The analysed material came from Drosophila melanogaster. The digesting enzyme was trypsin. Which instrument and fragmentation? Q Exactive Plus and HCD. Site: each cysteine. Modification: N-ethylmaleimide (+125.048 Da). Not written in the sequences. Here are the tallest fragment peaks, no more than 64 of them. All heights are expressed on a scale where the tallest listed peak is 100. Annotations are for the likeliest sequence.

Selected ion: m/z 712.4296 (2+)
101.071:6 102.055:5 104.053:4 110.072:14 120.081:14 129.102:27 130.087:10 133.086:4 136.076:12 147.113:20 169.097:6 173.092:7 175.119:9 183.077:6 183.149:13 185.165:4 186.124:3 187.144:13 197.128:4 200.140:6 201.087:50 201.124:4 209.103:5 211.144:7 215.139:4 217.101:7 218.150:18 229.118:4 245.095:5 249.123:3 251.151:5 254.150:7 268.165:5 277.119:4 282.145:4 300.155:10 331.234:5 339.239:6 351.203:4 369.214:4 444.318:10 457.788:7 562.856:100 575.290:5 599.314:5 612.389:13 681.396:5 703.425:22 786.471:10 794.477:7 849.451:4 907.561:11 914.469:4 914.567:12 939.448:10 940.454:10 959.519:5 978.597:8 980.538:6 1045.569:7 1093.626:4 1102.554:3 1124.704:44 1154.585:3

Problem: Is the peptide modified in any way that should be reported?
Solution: No, nothing to report.

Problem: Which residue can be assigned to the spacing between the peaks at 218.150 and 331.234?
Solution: The residue mass of leucine or isoleucine (L/I) is 113.084, which matches the gap of 113.084.

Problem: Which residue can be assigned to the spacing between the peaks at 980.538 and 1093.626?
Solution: Subtraction gives 113.088, which matches the residue mass of leucine or isoleucine (L/I) (113.084).

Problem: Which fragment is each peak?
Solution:
mz,ion
147.113,y(1)+ +K
218.150,y(2)+ +A
331.234,y(3)+ +L
444.318,y(4)+ +L
786.471,y(7)+ +NLD
914.567,y(8)+ +K
457.788,y(8)++
1124.704,y(10)+ +PI
562.856,y(10)++
612.389,y(11)++ +V
201.087,b(2)+ +EA
300.155,b(3)+ +V
980.538,b(9)+
1093.626,b(10)+ +L
129.102,y(1)-H2O+
130.087,y(1)-NH3+
200.140,y(2)-H2O+
201.124,y(2)-NH3+
183.077,b(2)-H2O+
282.145,b(3)-H2O+
102.055,a(1)+
173.092,a(2)+
703.425,precursor-H2O++
183.149,int. PI-CO
197.128,int. VP
211.144,int. PI
229.118,int. LD
268.165,int. AVP
339.239,int. PIK
681.396,int. PIKNLD

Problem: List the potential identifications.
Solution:
- EAVPIKNLDLLAK [0.99]

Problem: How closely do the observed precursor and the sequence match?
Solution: The calculated m/z equals 712.4296; accordingly, the error equals 0.0 ppm.